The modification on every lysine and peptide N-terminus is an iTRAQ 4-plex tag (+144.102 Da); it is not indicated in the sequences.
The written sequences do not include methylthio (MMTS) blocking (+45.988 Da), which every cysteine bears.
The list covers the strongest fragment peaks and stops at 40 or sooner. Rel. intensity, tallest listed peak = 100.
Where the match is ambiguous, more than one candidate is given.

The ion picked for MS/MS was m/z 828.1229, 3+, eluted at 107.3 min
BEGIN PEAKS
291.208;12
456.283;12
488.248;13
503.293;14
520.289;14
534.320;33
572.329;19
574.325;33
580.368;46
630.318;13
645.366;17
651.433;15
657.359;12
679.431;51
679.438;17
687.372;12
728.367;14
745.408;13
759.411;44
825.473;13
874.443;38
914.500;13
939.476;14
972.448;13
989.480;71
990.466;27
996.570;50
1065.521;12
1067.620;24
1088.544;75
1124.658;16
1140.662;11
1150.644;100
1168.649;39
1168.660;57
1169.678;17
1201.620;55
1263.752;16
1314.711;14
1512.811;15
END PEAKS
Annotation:
| m/z | ion |
|---|---|
| 503.29 | y5 |
| 574.33 | y6 +A |
| 645.37 | y7 +A |
| 759.41 | y8 +N |
| 874.44 | y9 +D |
| 989.48 | y10 +D |
| 1088.54 | y11 +V |
| 1201.62 | y12 +L |
| 1314.71 | y13 +I |
| 580.37 | b2 +YK |
| 679.44 | b3 +V |
| 996.57 | b6 +PYG |
| 1067.62 | b7 +A |
| 534.32 | b7(2+) |
| 1168.66 | b8 +T |
| 972.45 | y10-NH3 |
| 1150.64 | b8-H2O |
| 1263.75 | b9-H2O |
| 651.43 | a3 |
| 1140.66 | a8 |
Proposed sequence: YKVPYGATILVDDNAAVTAGR
Probability: 0.99
Runners-up: none found
Formula: C106[13C]6H180N28[15N]2O33; Calculated monoisotopic mass: 2481.3471 Da; Intensity explained: 68%; Cleavages seen: 13 of 20; From protein: DNA-directed RNA polymerase subunit beta' (rpoC, B7J461); Taxon: Acidithiobacillus ferrooxidans; Precursor neutral mass: 2481.347 Da; Order not fixed by the main ion series: Y1-K2, P4-G6, V17-R21

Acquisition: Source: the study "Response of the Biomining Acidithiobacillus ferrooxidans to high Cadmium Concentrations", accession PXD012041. Species of origin: Acidithiobacillus ferrooxidans ATCC 53993. Recorded for this sample: strain: ATCC 53993; material: cells; itraq mix: control (114), adapted to 100 mM CdSO4 (115), 60 min shock in 75 mM CdSO4 (116). Protein cleavage by trypsin. Source instrument: TripleTOF 5600.